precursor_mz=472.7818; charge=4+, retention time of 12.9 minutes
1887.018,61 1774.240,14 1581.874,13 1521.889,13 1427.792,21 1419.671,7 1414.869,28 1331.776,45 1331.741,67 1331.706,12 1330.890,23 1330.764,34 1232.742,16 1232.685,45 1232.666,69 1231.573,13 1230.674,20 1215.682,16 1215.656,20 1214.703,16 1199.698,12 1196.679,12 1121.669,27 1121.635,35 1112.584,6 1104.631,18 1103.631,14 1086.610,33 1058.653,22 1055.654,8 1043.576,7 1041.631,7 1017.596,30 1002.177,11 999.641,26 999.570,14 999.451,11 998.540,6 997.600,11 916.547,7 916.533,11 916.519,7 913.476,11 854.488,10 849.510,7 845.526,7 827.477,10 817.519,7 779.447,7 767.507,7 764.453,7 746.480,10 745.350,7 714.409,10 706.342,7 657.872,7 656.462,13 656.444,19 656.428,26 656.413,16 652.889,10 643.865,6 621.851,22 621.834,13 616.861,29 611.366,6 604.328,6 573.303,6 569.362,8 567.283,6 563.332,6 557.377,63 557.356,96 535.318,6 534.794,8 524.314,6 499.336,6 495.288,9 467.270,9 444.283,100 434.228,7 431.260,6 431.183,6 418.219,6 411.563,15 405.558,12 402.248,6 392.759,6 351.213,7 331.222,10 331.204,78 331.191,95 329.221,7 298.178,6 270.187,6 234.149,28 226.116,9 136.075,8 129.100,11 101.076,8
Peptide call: VLRGGKYAATSQVLLPSK
Estimated confidence: 0.99
Molecular formula: C85H146N24O24
Calculated mass: 1887.0942 Da
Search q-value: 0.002
Neutral mass: 1887.098 Da
Residues the ladder does not order: V1-A8, S17-K18
Identified fragments: y1-18 (129.100), imm(Y) (136.075), y2 (234.149), y5-18^2+ (270.187), int(LPS) (298.178), y3 (331.204), y7^2+ (392.759), b12^3+ (411.563), y4 (444.283), y5 (557.356), b12^2+ (616.861), y6 (656.428), b13-17^2+ (657.872), b14-17^2+ (714.409), b15^2+ (779.447), b8-18 (827.477), b8 (845.526), y8-17 (854.488), b9 (916.533), b10-18 (999.570), b10 (1017.596), y10 (1043.576), b11-18 (1086.610), b11 (1104.631), b12-18 (1214.703), b12-17 (1215.656), b12 (1232.666), b13 (1331.741), b14-17 (1427.792)

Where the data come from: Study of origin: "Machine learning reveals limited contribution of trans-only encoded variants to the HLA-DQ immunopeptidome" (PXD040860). Organism: Homo sapiens. Sample conditions: run type: fraction series; strain: IHW09093; material: HLA-homozygous B lymphoblastoid cells; medium: RPMI with 15% fetal bovine serum and sodium pyruvate; extract: HLA-DQ-bound peptides (SPVL3 antibody affinity eluate); fraction: RP-HPLC fraction 19. These are peptides measured without any protease digest. Acquisition instrument: TripleTOF 5600.